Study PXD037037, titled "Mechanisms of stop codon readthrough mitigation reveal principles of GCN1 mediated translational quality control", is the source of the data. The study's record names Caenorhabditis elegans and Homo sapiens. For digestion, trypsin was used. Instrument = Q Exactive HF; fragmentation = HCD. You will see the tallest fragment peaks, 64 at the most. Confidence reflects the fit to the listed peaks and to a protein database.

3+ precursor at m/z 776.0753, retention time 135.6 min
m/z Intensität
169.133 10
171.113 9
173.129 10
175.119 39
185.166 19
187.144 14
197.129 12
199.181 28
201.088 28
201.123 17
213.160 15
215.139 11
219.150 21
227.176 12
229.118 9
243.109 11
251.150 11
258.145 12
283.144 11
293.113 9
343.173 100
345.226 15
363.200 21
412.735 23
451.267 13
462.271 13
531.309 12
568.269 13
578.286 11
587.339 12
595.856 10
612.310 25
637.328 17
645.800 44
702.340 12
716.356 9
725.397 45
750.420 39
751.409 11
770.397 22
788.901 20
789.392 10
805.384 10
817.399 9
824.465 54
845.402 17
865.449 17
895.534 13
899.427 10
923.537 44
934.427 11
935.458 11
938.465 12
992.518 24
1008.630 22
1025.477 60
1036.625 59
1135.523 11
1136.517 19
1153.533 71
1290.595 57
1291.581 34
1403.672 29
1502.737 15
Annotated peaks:
internal-LG	171.113
y_1	175.119
internal-LV-CO	185.166
internal-DL-CO	201.123
internal-LV	213.160
internal-DL	229.118
internal-LH	251.150
internal-EY	293.113
b_3	343.173
b_7++	363.200
b_8++	412.735
y_3	451.267
b_9++	462.271
y_9-H2O++	568.269
b_11++	587.339
b_6	612.310
y_5	637.328
y_10++	645.800
y_11++	702.340
b_7	725.397
y_6	750.420
precursor-NH3+++	770.397
b_14++	788.901
b_8	824.465
y_7	865.449
a_9	895.534
b_9	923.537
b_17++	938.465
y_17++	992.518
y_8	1025.477
b_10	1036.625
y_9-H2O	1135.523
y_9-NH3	1136.517
y_9	1153.533
y_10	1290.595
y_11	1403.672
y_12	1502.737
Candidate: RADPTALVVLHQC(+57.02)DLGEYLR
How sure: high, 99%
Modified residues: carbamidomethylation on C13; Mass error: +6.1 ppm; Matched intensity: 73%; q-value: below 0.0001; From protein: 60S ribosome subunit biogenesis protein NIP7 homolog (C43E11.9, P91154); Protein positions: 155-174; Species: Caenorhabditis elegans; Neutral mass: 2325.204 Da; Order not shown by the fragments: R1-D3, P4-A6, G16-E17, Y18-L19